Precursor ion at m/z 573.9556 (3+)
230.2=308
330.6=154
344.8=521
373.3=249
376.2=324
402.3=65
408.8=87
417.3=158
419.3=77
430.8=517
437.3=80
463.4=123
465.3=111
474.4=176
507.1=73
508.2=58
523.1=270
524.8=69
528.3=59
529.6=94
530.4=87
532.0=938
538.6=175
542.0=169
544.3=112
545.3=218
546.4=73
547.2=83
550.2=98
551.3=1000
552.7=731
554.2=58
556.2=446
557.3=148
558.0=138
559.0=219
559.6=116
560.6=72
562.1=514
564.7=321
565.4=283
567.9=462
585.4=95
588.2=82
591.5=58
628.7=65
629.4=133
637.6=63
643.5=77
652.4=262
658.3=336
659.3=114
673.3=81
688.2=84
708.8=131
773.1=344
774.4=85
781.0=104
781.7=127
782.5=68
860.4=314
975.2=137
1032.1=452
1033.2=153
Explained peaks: [(417.3, "y3"), (545.3, "y4"), (658.3, "y5"), (585.4, "y10(2+)"), (551.3, "b3"), (688.2, "b4"), (344.8, "b4(2+)"), (373.3, "b5(2+)"), (474.4, "b7(2+)"), (532.0, "b8(2+)"), (588.2, "b9(2+)"), (652.4, "b10(2+)"), (528.3, "y4-NH3"), (465.3, "b7-H2O(2+)"), (643.5, "b10-H2O(2+)"), (430.8, "y7(2+) or b6(2+)"), (860.4, "y7 or b6"), (567.9, "prec-H2O(3+)"), (546.4, "y4 13C"), (659.3, "y5 13C")]
Sequence: [TMT6plex]-GTYHGDSDLQLER - almost certain, 99%
Mods: a TMT 6/10/11-plex tag on the N-terminus | Elemental formula: C70[13C]4H115N20[15N]O26 | Calculated monoisotopic mass: 1718.8427 Da | Precursor mass error: +1.3 ppm | Share of listed intensity explained: 44% | Bond coverage: 7 of 12 | Cleavage: one end was not made by the enzyme | Stretches of unproven order: G1-Y3, D6-S7, L11-R13

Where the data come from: Material from Homo sapiens was analysed. Recorded for this sample: run type: fraction series; material: hiPSC-derived pancreatic endocrine cells and adult pancreatic islets (mixed in TMT pool); extract: basic pH reversed-phase peptide fraction. Enzyme used for proteolysis: trypsin. Instrument: Orbitrap Fusion; fragmentation: CID. The fragment scans are low resolution (about ±0.5 m/z).